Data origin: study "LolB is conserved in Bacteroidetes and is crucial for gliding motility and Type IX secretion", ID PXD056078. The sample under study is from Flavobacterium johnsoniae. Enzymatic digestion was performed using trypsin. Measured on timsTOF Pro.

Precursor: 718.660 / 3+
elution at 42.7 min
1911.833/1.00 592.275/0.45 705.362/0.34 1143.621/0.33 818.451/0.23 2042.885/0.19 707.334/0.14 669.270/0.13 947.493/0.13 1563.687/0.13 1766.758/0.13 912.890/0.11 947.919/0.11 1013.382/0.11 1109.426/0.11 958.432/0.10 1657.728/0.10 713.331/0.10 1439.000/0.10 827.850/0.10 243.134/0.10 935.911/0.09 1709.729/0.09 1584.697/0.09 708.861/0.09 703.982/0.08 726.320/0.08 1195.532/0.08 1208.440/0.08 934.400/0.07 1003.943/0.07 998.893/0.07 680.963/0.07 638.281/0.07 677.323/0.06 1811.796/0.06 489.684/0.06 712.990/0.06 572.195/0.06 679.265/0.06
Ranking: {"IETGVANTGDPVEIIGMGAEK, carrying an iron(III) ion in place of three protons (+52.911 Da) at an undetermined site": 0.40, "something else": 0.60}
Peak labels:
  1911.833 y19
  592.275 y6
  705.362 y7
  1143.621 y11
  818.451 y8
  947.493 y9
  947.919 y19-NH3++
  713.331 precursor-NH3+++ 13C
  827.850 y16++
  243.134 b2
  726.320 y14-H2O++
  680.963 y20+++
  712.990 precursor-NH3+++